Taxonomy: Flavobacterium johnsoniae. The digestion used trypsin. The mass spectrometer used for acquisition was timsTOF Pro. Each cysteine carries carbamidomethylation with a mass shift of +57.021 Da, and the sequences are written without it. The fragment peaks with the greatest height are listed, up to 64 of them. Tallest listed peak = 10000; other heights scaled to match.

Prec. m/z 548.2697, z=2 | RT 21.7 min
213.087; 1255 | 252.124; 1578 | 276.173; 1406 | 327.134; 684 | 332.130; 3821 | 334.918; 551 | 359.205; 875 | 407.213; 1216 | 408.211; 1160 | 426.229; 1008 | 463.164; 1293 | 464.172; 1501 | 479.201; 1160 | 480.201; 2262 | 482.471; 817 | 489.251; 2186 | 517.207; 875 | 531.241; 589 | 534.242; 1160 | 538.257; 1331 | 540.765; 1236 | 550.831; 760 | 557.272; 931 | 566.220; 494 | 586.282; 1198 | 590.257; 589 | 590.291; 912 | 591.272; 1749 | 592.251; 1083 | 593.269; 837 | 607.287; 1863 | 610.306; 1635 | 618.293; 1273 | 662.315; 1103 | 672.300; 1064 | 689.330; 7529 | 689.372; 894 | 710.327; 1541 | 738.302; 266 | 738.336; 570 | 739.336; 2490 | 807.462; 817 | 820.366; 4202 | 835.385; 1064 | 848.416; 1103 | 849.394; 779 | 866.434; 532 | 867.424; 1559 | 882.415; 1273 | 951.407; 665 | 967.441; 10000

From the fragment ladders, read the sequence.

Precursor record: m/z 548.2697 | charge 2+ | neutral mass 1094.525 Da.

y-ion series, C-terminus onward, starting at 19.018 (water plus a proton):
y(n) 489.251: +470.233 = a stretch that the mass alone does not identify
y(n) 618.293: +129.042 = E
y(n) 689.330: +71.037 = A
y(n) 820.366: +131.036 = M
y(n) 967.441: +147.075 = F
Taking the last y ion from MH+ leaves 128.09 = K

Stepping through the b ions from the N-terminus, beginning from a proton (1.007):
b2 276.173: +275.166 = maybe F + K; order not shown
b3 407.213: +131.040 = M
b5 607.287: +200.074 = maybe A + E; order not shown
b6 738.336: +131.049 = M
b7 866.434: +128.098 = K
Last b ion to MH+ minus water: 211.09 = maybe N + P; order not shown

The steps fix KFMAEMK[211.09], where a mass stands for residues that they leave open.

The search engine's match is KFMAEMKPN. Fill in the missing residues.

Gap 211.09 -> PN (211.096)
Peptide mass: 1094.525 Da (calculated).

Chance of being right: 99%
Assigned peaks: 967.441 -> y(8); 689.330 -> y(6); 820.366 -> y(7); 332.130 -> internal-MAE; 489.251 -> y(4); 607.287 -> b(5); 276.173 -> b(2); 618.293 -> y(5); 213.087 -> y(2)-NH3; 407.213 -> b(3); 479.201 -> internal-FMAE; 848.416 -> b(7)-H2O; 672.300 -> y(6)-NH3; 849.394 -> b(7)-NH3; 590.257 -> b(5)-NH3; 738.336 -> b(6); 866.434 -> b(7)